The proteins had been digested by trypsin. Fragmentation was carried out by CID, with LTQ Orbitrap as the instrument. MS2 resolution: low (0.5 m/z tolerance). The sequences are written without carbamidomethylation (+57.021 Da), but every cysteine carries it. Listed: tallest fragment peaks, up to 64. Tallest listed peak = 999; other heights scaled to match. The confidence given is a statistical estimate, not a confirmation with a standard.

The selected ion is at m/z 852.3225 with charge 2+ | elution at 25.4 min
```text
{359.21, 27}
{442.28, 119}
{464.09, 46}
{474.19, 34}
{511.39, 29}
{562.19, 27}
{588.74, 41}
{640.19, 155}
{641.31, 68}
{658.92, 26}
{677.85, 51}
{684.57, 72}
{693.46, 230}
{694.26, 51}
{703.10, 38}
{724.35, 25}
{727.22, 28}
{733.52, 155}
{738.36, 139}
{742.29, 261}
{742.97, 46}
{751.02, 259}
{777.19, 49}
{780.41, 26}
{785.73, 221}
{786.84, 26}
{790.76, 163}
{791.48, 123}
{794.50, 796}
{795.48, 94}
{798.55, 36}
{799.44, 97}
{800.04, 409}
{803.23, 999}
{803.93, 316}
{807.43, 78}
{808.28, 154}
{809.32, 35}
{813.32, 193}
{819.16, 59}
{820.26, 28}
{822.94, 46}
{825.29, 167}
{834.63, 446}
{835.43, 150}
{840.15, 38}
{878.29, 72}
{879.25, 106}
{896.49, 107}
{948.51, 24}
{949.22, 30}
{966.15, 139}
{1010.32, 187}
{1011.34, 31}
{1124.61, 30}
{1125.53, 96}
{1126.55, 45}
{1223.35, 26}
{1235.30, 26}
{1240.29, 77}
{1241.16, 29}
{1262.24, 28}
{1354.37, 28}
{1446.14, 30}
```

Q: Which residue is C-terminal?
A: The residue is serine (S).

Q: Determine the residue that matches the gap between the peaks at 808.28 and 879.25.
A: The gap amounts to 70.97; the matching residue is alanine (A) at residue mass 71.04.

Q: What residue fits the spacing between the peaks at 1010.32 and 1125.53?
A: They sit 115.21 apart, and that matches aspartate (D) (residue mass 115.03).

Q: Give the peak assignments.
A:
442.28,b4
464.09,y4
511.39,b5-H3PO4
562.19,y5-NH3
640.19,b6-H3PO4
641.31,b6-H3PO4 iso1
693.46,b13-H3PO4(2+)
727.22,b7-H3PO4
738.36,b6
742.29,b13(2+)
751.02,b14-H3PO4(2+)
798.55,b8-H3PO4
800.04,b14(2+)
803.23,precursor-H3PO4(2+)
807.43,b7-H2O
808.28,y7
809.32,y7 iso1
825.29,b7
878.29,b8-H2O
879.25,y8
896.49,b8
949.22,y9-NH3
966.15,y9
1010.32,b9
1011.34,b9 iso1
1125.53,b10
1126.55,b10 iso1
1223.35,b11-NH3
1235.30,y12-H3PO4
1240.29,b11
1241.16,b11 iso1
1262.24,y11
1354.37,b12

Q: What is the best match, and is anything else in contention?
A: TRLAS[Phospho]ESANDDNEDS
Est. probability: 95%

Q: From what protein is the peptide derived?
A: Hepatoma-derived growth factor-related protein 2 (Hdgfl2, Q3UMU9), residues 655 to 669.

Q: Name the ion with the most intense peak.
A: m/z 803.23: precursor-H3PO4(2+), the whole peptide after loss of phosphoric acid.

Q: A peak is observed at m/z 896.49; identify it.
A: m/z 896.49 is labelled b8, which refers to the first 8 residues (TRLASESA), charge 1+.